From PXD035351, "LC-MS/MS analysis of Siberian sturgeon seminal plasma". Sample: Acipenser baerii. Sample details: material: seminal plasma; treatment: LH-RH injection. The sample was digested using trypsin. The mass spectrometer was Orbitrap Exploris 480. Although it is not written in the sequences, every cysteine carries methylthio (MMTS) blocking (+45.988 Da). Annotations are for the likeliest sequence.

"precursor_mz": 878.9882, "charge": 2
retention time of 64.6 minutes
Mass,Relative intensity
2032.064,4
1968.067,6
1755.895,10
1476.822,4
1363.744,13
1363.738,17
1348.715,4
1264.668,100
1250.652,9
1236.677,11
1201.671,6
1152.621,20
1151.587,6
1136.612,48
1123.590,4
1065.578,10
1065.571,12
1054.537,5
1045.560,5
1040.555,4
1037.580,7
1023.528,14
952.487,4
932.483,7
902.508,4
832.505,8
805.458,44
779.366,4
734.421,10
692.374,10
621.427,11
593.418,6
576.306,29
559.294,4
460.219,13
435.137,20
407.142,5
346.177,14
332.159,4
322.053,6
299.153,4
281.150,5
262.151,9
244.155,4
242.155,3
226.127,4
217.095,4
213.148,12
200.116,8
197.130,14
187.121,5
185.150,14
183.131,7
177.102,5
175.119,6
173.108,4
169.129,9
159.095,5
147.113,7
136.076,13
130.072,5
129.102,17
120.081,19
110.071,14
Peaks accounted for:
y2+ +VY	281.15
b7+	734.42
b8+ +A	805.46
b9+ +P	902.51
b10+ +Y	1065.57
b11+ +A	1136.61
b12+ +Q	1264.67
b13+ +V	1363.74
b14+ +L	1476.82
a10+	1037.58
a12+	1236.68
int(APY)	332.16
int(PYAQ)	460.22
imm(H)	110.07
imm(Y)	136.08
Proposed sequence: LPVSSHLAPYAQVLVY
Confidence in the match: 99%
PTMs: none; Formula: C84H129N19O22; Calculated mass: 1755.9560 Da; Precursor mass error: +3.4 ppm; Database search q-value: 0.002; From protein: Alpha-2-macroglobulin-like protein 1 isoform X1 (A2ML1, A0AAD8CDQ7); Residues: 531-546; Observed mass: 1755.962 Da; Residues the ladder does not order: L1-L7, V15-Y16